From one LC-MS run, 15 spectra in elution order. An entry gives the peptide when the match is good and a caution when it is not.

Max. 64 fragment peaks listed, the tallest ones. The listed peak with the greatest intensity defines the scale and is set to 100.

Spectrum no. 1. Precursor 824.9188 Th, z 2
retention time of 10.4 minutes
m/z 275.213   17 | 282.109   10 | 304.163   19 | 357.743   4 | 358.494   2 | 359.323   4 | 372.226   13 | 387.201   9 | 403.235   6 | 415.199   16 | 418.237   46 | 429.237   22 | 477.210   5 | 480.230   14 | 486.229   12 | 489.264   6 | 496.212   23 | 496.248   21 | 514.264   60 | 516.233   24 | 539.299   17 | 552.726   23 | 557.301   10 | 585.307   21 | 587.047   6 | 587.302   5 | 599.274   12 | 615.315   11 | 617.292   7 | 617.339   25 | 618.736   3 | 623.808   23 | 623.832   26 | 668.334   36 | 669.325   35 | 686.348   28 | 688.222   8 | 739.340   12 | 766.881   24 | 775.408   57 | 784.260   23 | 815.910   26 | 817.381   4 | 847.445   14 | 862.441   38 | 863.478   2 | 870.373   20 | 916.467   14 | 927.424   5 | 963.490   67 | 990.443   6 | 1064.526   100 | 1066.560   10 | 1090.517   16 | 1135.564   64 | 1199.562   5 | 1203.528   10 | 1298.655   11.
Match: VASGAQATTSSAQAATAR (90%)
Formula: C65H113N23O27 | Intensity explained: 52% | Source protein: type II protein arginine methyltransferase (CHLRE_13g584700v5, A0A2K3D0M3)
Peaks accounted for:
496.248	b6-H2O
514.264	b6
585.307	b7
617.339	y6
623.808	y13-NH3++
668.334	b8-H2O
669.325	b8-NH3
686.348	b8
775.408	y8
815.910	p-H2O++
862.441	y9
963.490	y10
1064.526	y11
1135.564	y12

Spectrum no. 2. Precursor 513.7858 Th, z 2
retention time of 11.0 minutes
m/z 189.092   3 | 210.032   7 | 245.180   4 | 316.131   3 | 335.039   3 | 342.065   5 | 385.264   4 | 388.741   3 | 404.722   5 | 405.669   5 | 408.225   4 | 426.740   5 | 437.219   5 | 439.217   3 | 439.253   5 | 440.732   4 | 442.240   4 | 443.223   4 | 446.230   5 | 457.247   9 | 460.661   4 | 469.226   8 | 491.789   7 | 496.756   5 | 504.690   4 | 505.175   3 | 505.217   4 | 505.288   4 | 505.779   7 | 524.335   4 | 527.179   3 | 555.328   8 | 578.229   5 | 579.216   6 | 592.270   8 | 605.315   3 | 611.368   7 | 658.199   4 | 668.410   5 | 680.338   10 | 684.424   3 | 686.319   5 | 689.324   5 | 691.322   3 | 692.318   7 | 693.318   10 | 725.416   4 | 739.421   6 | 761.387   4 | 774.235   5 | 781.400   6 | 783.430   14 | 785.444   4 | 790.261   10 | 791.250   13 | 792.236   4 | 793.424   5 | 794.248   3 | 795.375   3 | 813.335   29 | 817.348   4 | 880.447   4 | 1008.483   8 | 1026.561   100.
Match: DKDLAHLSK (90%)
Formula: C44H75N13O15 | Intensity explained: 33% | Source protein: Aminomethyltransferase (CHLRE_03g193750v5, A0A2K3DYI9)
Peaks accounted for:
440.732	b8++
555.328	y5
668.410	y6
680.338	b6
783.430	y7
793.424	b7
880.447	b8
1026.561	p

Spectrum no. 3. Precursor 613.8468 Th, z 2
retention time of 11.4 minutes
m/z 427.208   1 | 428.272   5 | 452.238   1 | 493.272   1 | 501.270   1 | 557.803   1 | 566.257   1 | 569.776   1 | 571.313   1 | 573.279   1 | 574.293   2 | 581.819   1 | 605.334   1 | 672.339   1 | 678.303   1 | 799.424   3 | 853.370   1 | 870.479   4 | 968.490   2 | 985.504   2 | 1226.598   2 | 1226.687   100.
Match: IKDVVEDPRR (90%)
Formula: C52H91N17O17 | Intensity explained: 86% | Source protein: dihydrolipoyllysine-residue succinyltransferase (CHLRE_07g343700v5, A8ITS8)
Peaks accounted for:
428.272	y3
605.334	p-NH3++
672.339	y5
799.424	b7
870.479	y7
985.504	y8
1226.687	p

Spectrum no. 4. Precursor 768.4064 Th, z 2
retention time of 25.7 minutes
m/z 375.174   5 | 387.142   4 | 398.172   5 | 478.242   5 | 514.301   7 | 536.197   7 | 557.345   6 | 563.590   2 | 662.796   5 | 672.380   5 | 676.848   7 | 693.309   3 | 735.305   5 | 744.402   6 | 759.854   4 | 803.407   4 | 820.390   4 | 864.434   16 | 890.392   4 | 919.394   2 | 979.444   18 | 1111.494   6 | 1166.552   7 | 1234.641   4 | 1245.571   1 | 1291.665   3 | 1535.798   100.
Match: ALLKMDPTTSETTK (60%)
Peaks accounted for:
478.242	y4
557.345	b5
672.380	b6
864.434	y8
979.444	y9
1535.798	p

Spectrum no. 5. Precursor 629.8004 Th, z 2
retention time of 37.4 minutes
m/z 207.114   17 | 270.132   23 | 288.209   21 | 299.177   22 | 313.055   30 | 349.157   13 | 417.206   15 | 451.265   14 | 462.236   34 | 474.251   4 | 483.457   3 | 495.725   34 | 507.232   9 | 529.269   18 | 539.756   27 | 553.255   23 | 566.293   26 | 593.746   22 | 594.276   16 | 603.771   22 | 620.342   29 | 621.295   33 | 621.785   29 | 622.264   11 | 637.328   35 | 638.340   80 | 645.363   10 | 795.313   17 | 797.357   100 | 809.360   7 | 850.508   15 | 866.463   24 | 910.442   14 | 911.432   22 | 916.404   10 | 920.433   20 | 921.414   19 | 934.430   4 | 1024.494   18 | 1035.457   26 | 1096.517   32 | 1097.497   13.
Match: YANLC[Carbamidomethyl]ADYLR (99%)
Formula: C55H83N15O17S | Intensity explained: 31% | Source protein: Uncharacterized protein (CHLRE_10g420700v5, A8ICT4)
Peaks accounted for:
207.114	a2
451.265	y3
462.236	b4
539.756	y9-NH3++
566.293	y4
622.264	b5
637.328	y5
797.357	y6
910.442	y7
1024.494	y8

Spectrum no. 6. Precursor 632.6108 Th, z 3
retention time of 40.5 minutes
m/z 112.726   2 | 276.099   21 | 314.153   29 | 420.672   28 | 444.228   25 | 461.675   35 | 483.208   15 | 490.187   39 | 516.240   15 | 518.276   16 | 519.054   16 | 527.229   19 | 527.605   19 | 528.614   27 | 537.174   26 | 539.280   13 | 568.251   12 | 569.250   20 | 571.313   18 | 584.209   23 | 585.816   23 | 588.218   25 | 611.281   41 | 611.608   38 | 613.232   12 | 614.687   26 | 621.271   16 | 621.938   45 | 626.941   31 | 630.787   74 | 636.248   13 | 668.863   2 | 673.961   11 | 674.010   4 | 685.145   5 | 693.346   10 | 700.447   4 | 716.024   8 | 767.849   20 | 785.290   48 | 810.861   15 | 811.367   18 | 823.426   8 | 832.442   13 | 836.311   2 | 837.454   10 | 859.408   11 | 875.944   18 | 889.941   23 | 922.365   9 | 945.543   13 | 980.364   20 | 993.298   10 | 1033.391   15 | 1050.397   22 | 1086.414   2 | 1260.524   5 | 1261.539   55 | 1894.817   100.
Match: M[Oxidation]QFNVPIAGHGDC[Carbamidomethyl]YDR (90%)
Formula: C80H118N24O26S2 | Intensity explained: 28% | Source protein: NADH dehydrogenase subunit 7 (CHLRE_09g405850v5, Q6V9A8)
Peaks accounted for:
276.099	b2
461.675	y7++
490.187	y8++
613.232	y4
626.941	p-NH3+++
630.787	y11++
785.290	y6
810.861	y14++
811.367	y14++ M+1
922.365	y7
1033.391	y9-NH3
1050.397	y9
1260.524	y11

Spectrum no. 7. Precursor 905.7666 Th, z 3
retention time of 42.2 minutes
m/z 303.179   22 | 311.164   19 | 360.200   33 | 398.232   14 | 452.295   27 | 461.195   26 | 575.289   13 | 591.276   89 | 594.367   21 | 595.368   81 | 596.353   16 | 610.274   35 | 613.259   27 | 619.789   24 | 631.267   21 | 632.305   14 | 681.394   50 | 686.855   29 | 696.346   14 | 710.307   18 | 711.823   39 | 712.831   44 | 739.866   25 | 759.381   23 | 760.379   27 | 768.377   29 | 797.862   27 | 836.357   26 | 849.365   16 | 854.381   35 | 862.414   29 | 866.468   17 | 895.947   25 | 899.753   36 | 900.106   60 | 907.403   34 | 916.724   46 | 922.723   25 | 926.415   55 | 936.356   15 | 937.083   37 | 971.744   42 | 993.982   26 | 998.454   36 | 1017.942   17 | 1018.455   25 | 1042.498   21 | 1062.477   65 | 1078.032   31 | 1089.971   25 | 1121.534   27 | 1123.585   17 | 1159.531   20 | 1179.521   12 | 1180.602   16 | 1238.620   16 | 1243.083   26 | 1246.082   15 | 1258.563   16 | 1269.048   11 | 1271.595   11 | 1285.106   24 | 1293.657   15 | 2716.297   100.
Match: LLGNPVSPSGAEGGGPSGPSAM[Oxidation]FGSGAGAGR (90%)
Formula: C113H179N35O41S | Intensity explained: 29% | Source protein: Uncharacterized protein (CHLRE_02g077200v5, A0A2K3E093)
Peaks accounted for:
303.179	y3
360.200	y4
398.232	b4
575.289	y7
591.276	y13++
594.367	b6
619.789	y14++
632.305	y8
681.394	b7
711.823	y16++
862.414	y10-CH4SO
899.753	p-H2O+++
900.106	p-NH3+++
926.415	y10
1017.942	y24++
1159.531	y27++
1293.657	b15

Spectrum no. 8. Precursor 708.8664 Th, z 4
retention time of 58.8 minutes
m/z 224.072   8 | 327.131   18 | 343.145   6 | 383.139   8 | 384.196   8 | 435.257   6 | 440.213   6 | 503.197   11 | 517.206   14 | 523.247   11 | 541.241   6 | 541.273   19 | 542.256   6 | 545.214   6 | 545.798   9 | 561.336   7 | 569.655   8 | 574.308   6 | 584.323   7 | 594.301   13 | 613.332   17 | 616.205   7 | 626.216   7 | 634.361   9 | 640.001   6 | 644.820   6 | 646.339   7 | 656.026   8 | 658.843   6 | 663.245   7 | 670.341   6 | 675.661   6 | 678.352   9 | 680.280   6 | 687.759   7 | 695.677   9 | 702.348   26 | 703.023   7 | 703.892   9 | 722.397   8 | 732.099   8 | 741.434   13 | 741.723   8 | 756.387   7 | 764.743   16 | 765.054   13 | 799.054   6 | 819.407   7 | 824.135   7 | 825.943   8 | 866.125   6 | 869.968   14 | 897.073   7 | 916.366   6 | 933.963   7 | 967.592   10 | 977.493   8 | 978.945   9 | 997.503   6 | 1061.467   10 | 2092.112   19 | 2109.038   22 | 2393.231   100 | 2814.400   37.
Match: [Gln->pyro-Glu]-QQSLTAEQAADRFHVIDAHGLITTAR (90%)
Formula: C122H194N38O40 | Intensity explained: 27% | Source protein: Malic enzyme (CHLRE_06g268750v5, A0A2K3DN65)
Peaks accounted for:
327.131	b3
440.213	b4
523.247	b5-H2O
561.336	y5
569.655	y15+++
584.323	y11++
764.743	y21+++
2092.112	y19
2393.231	y22

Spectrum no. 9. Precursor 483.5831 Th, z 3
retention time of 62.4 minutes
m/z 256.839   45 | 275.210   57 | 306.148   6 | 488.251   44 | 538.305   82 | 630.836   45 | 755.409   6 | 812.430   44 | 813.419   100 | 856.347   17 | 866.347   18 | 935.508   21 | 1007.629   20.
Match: GMAYTLGAFFDKK (90%)
Formula: C68H101N15O18S | Intensity explained: 30% | Source protein: NADH:ubiquinone oxidoreductase subunit 8 (CHLRE_12g496750v5, Q6V9B1)
Peaks accounted for:
275.210	y2
630.836	y11++
755.409	y6
812.430	y7

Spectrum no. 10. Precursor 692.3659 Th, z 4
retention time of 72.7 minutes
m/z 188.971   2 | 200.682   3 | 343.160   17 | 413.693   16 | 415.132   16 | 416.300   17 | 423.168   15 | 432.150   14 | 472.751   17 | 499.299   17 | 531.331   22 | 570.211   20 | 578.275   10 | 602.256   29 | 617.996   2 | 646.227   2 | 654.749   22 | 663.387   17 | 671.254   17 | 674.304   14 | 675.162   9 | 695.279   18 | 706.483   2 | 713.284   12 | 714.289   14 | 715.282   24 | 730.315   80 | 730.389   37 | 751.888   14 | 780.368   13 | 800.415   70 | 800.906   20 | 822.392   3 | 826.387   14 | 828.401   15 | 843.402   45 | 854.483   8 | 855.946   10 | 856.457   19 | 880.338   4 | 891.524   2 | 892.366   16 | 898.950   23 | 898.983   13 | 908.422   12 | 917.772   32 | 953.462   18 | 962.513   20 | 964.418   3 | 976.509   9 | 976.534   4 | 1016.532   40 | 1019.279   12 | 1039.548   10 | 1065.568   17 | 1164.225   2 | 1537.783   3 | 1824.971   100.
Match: QMGDLGQIVLLPELDIRNDDDIKR (90%)
Formula: C118H200N34O40S | Intensity explained: 38% | Source protein: Putative NADH:ubiquinone oxidoreductase 39 kDa subunit (CHLRE_10g434450v5, Q6V506)
Peaks accounted for:
343.160	int. GDLG
415.132	b4-NH3
416.300	y3
432.150	b4
531.331	y4
602.256	b6
713.284	b7-NH3
730.315	b7
826.387	b8-NH3
843.402	b8
856.457	y14++
962.513	y16++
1824.971	y15

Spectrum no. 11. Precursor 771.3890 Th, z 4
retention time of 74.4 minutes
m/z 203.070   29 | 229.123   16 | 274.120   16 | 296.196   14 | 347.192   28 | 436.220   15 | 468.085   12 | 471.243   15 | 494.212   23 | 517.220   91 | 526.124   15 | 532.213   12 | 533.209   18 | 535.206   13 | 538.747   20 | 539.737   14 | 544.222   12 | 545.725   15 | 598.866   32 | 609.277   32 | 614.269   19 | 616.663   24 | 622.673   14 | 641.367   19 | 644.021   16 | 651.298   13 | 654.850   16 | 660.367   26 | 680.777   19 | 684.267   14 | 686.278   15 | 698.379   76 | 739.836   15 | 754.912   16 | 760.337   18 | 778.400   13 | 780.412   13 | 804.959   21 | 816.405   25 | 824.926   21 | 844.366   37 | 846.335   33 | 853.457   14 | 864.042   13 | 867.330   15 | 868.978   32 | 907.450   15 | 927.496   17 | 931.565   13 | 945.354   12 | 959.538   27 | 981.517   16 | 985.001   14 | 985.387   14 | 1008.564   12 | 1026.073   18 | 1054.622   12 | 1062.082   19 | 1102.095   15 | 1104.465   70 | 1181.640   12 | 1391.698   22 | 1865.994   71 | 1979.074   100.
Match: VC[Carbamidomethyl]KENESDAAIEEVLDAHLEELIKEAK (90%)
Formula: C131H216N34O49S | Intensity explained: 46% | Source protein: Mitochondrial NADH:ubiquinone oxidoreductase 18 kDa subunit (CHLRE_13g568800v5, Q6UKY3)
Peaks accounted for:
347.192	y3
471.243	int. IEEV
517.220	b9++
544.222	b10-NH3++
609.277	b11++
614.269	b5-NH3
622.673	y16+++
660.367	y17+++
698.379	y12++
754.912	y13++
760.337	b6
868.978	y15++
945.354	b8-NH3
959.538	y8
981.517	y17-NH3++
1054.622	y9-H2O
1104.465	b10
1865.994	y16
1979.074	y17

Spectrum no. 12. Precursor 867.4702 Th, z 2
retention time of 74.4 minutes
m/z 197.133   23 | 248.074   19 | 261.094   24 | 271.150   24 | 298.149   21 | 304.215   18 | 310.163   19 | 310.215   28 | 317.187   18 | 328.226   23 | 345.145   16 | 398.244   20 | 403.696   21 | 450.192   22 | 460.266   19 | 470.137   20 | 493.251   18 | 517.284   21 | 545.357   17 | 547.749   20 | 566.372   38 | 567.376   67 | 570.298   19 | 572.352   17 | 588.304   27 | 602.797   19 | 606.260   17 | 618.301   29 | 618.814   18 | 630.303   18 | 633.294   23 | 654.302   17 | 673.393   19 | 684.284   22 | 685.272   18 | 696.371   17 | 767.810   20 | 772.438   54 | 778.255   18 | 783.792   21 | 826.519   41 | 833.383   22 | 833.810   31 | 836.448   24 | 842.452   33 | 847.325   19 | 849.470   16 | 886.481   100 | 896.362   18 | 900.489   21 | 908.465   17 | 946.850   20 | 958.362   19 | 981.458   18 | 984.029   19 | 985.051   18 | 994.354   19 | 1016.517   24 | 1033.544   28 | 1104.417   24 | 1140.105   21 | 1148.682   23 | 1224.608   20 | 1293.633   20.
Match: LLTLMEFNC[Carbamidomethyl]LPVVGK (90%)
Formula: C79H132N18O21S2 | Intensity explained: 21% | Source protein: Uncharacterized protein (CHLRE_02g077200v5, A0A2K3E093)
Peaks accounted for:
310.215	b3-H2O
328.226	b3
517.284	y9++
572.352	b5
772.438	y7
886.481	y8
1016.517	y9-NH3
1033.544	y9
1293.633	y11

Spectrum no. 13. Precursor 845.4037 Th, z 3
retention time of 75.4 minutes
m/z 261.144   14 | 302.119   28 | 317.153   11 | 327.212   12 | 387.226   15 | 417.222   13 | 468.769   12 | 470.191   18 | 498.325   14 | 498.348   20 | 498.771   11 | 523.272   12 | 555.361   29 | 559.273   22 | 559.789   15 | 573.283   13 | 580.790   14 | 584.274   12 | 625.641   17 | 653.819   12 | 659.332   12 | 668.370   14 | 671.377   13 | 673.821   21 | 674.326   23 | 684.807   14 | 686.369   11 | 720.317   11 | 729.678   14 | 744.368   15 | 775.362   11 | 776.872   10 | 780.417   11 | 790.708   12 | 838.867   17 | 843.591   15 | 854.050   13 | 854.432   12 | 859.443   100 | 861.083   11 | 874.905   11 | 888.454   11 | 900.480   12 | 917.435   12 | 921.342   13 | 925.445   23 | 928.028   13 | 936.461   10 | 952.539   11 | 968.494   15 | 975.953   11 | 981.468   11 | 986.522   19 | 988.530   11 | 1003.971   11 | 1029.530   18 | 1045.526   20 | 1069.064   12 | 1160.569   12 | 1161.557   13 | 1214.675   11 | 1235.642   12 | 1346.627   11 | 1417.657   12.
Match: TVDVGTITAQMAWDWGC[Carbamidomethyl]SGPILR (90%)
Formula: C111H172N30O34S2 | Intensity explained: 38% | Source protein: NADH dehydrogenase subunit 7 (CHLRE_09g405850v5, Q6V9A8)
Peaks accounted for:
387.226	int. TITA
498.348	y4
523.272	y9++
555.361	y5
573.283	b6
580.790	y10++
668.370	b7-H2O
673.821	y11++
674.326	y11++ M+1
686.369	b7
859.443	y8
968.494	b10-H2O
981.468	y17++
986.522	b10
1045.526	y9
1160.569	y10
1346.627	y11
1417.657	y12

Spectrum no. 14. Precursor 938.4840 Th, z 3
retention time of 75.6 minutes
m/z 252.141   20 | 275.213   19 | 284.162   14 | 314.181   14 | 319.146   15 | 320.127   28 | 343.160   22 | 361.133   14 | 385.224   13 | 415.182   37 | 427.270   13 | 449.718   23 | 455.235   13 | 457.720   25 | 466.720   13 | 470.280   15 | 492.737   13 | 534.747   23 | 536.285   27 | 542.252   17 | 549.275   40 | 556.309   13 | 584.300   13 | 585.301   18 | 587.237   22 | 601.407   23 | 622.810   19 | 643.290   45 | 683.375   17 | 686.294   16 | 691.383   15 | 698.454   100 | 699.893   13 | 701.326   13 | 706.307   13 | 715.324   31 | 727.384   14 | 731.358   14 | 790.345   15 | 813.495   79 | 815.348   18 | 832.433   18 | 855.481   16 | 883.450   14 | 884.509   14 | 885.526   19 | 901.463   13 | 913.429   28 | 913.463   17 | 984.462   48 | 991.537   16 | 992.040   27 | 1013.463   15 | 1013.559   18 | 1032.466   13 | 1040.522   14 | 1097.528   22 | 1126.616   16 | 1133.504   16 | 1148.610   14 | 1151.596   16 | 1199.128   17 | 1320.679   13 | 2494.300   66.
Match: GDFPTSEVEAAGAALAAELEADPAAALKK (90%)
Formula: C123H197N31O44 | Intensity explained: 34%
Peaks accounted for:
275.213	y2
320.127	b3
415.182	int. PTSE
587.237	b6-H2O
601.407	y6
698.454	y7
813.495	y8
815.348	b8-H2O
855.481	y18++
884.509	y9
1013.559	y10
1148.610	y24++
1199.128	y25++
2494.300	y26

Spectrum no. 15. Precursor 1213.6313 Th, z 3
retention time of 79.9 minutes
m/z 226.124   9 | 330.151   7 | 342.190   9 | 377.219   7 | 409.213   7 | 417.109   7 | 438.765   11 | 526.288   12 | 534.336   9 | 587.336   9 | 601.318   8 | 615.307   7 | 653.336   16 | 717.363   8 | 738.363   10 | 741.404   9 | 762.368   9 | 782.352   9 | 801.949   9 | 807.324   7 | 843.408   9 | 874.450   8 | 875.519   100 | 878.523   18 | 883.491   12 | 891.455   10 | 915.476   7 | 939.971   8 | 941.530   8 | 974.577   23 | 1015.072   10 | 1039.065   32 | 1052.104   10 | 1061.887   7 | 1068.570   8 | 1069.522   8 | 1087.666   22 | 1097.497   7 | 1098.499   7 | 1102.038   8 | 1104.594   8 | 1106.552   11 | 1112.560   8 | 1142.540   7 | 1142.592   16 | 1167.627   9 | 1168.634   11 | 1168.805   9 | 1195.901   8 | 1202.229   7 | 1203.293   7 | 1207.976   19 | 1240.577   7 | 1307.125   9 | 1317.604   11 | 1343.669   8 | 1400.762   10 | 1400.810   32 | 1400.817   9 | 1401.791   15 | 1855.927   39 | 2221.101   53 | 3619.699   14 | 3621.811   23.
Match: MAVTGPAQSSVLYQEPTIYTTPESLVPLMVFLR (90%)
Formula: C166H264N38O49S2 | Intensity explained: 48%
Peaks accounted for:
526.288	int. PESLV
534.336	y4
738.363	b8-H2O
801.949	y14++
843.408	b9
875.519	y7
883.491	y15++
974.577	y8
1039.065	y18++
1087.666	y9
1142.592	b12
1167.627	y20++
1207.976	p-NH3+++
1400.810	y12
1855.927	b18-H2O
2221.101	b21-H2O

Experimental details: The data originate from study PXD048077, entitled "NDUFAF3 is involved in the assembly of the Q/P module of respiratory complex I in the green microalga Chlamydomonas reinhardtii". The sample was prepared from Chlamydomonas reinhardtii. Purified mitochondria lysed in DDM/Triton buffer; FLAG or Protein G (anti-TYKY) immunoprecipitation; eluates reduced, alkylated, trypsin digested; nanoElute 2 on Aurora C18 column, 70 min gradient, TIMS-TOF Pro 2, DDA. The digest was prepared with trypsin. Which instrument? Q Exactive.